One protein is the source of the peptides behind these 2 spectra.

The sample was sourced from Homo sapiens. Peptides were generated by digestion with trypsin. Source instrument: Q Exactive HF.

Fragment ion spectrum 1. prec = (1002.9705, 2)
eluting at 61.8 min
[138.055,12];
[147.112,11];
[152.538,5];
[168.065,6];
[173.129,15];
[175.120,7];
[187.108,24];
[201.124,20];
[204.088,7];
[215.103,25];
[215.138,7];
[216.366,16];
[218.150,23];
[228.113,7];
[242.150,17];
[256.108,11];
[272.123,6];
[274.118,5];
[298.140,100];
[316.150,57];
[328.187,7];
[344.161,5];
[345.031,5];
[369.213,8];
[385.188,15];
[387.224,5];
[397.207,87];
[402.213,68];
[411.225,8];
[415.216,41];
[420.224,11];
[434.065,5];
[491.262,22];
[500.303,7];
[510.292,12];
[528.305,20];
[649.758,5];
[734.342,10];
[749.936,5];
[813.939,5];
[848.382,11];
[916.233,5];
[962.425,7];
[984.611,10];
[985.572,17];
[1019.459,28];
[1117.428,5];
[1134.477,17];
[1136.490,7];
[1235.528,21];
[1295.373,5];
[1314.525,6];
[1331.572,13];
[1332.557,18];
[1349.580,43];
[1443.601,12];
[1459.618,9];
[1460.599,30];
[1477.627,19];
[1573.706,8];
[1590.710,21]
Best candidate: DVTVLQNTDGNNNEAW[+15.9949]AK
Reliability: fairly high, 90%
Interpreted peaks: 147.112 [y1], 187.108 [a2], 201.124 [y2-NH3], 215.103 [b2], 218.150 [y2], 242.150 [int LQ], 274.118 [int AW[+15.9949]], 298.140 [b3-H2O], 316.150 [b3], 387.224 [a4], 397.207 [b4-H2O], 402.213 [y3-H2O], 415.216 [b4], 420.224 [y3], 491.262 [y4], 500.303 [a5], 510.292 [b5-H2O], 528.305 [b5], 734.342 [y6], 848.382 [y7], 962.425 [y8], 1019.459 [y9], 1134.477 [y10], 1235.528 [y11], 1331.572 [y12-H2O], 1332.557 [y12-NH3], 1349.580 [y12], 1459.618 [y13-H2O], 1460.599 [y13-NH3], 1477.627 [y13], 1573.706 [y14-NH3], 1590.710 [y14]

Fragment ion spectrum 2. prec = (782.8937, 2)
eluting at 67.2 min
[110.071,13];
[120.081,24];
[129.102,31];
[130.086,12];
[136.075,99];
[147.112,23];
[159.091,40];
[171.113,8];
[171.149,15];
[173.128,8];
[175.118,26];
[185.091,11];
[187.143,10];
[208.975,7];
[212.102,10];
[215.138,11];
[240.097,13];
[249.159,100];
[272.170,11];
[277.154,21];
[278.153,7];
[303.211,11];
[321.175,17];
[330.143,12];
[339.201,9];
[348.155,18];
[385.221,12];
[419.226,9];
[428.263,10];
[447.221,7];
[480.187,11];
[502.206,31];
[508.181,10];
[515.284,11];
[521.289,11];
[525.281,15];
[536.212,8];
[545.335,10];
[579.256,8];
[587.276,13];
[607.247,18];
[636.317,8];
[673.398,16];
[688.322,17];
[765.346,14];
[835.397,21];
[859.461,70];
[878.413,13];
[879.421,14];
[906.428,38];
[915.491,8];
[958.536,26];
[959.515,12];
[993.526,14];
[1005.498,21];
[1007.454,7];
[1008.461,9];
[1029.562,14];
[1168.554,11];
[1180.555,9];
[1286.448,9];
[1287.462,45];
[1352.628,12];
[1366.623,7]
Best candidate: VVWC[+47.9847]AVGEQELRK
Reliability: fairly high, 90%
Interpreted peaks: 129.102 [y1-H2O], 130.086 [y1-NH3], 147.112 [y1], 159.091 [immonium W], 171.149 [a2], 303.211 [y2], 385.221 [b3], 508.181 [int VWC[+47.9847]A], 515.284 [y9(2+)], 536.212 [b4], 545.335 [y4], 579.256 [a5], 607.247 [b5], 673.398 [y5], 859.461 [y7], 958.536 [y8], 1029.562 [y9], 1180.555 [y10], 1366.623 [y11]

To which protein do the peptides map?
Lactotransferrin (LTF, P02788).

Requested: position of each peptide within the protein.
VVWCAVGEQELRK (364-376), DVTVLQNTDGNNNEAWAK (566-583).

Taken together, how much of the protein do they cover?
covered=31; length=710 residues; coverage=4%